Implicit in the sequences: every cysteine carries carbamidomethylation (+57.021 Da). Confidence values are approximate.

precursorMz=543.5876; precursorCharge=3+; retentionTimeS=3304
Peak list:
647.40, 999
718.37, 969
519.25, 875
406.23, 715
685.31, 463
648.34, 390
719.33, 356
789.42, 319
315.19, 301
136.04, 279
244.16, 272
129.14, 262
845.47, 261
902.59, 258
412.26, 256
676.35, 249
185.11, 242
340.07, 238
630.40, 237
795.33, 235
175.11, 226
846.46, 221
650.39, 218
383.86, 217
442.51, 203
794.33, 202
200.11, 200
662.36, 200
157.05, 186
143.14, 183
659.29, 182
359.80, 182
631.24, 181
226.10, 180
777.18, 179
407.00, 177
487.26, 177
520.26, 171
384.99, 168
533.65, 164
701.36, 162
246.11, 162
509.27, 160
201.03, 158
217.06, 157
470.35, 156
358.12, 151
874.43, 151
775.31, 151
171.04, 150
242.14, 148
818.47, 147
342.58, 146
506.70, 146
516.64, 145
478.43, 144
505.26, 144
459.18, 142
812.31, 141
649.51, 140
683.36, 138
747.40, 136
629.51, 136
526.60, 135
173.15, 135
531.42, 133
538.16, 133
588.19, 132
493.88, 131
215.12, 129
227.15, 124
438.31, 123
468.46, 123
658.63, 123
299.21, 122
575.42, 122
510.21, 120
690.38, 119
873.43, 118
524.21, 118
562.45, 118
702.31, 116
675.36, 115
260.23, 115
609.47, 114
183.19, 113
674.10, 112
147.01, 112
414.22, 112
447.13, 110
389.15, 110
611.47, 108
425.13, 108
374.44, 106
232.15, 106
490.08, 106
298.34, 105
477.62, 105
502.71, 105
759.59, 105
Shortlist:
1) ENNFYGSVAQLCAR (0.99)
Molecular formula: C69H105N21O23S | Precursor mass error: -0.2 ppm | Backbone bonds with an ion: 10 of 13
Fragment assignments: imm. Y = 136.04; y1+ = 175.11; b2-H2O+ = 226.10; b2+ = 244.16; y2+ = 246.11; b3+ = 358.12; y3-NH3+ = 389.15; y3+ = 406.23; b4-H2O+ = 487.26; b4+ = 505.26; y4+ = 519.25; y4+ M+1 = 520.26; y5+ = 647.40; y5+ M+1 = 648.34; y6-NH3+ = 701.36; y6+ = 718.37; y6+ M+1 = 719.33; b7+ = 812.31

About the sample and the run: Cleavage enzyme: trypsin. Instrument: Orbitrap Fusion; fragmentation: HCD. Fragment masses are of low resolution, good to about 0.5 m/z.